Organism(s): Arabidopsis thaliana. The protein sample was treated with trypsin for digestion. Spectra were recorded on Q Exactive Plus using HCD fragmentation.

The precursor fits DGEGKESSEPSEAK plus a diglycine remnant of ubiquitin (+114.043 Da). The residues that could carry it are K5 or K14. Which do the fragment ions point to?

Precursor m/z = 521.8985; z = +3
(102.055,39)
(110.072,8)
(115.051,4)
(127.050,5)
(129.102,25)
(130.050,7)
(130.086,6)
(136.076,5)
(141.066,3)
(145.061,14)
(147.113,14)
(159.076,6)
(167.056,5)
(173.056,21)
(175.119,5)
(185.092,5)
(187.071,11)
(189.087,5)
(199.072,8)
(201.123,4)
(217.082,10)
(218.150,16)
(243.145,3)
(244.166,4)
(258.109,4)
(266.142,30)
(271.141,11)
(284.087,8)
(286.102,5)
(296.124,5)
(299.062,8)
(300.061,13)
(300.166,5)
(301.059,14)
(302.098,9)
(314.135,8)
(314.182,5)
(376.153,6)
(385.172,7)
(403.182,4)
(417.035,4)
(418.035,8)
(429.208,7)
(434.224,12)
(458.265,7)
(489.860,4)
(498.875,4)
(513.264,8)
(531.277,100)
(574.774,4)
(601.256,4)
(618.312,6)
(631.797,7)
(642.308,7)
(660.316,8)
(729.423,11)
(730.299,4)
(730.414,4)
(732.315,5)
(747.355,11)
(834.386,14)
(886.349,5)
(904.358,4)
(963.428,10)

Modified at K5: DGEGK[GG]ESSEPSEAK. K5, not K14, is consistent with y2 at 218.150, y5++ at 266.142 and y5 at 531.277.

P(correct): 99%
Labelled peaks:
102.055 → imm E
129.102 → y1-H2O
130.086 → y1-NH3
145.061 → a2
147.113 → y1
159.076 → int. GE-CO
173.056 → b2
185.092 → int. PS
187.071 → int. GE
189.087 → int. ES-CO
199.072 → int. ES-H2O
201.123 → y2-NH3
217.082 → int. ES
218.150 → y2
266.142 → y5++
284.087 → b3-H2O
296.124 → int. SEP-H2O
300.166 → int. GK[GG]
302.098 → b3
314.135 → int. SEP
385.172 → int. PSEA
429.208 → int. EGK[GG]
434.224 → y4
513.264 → y5-H2O
531.277 → y5
601.256 → b5
631.797 → y11++
642.308 → y6-H2O
660.316 → y6
730.299 → b6
747.355 → y7
834.386 → y8
886.349 → b8-H2O
904.358 → b8
963.428 → y9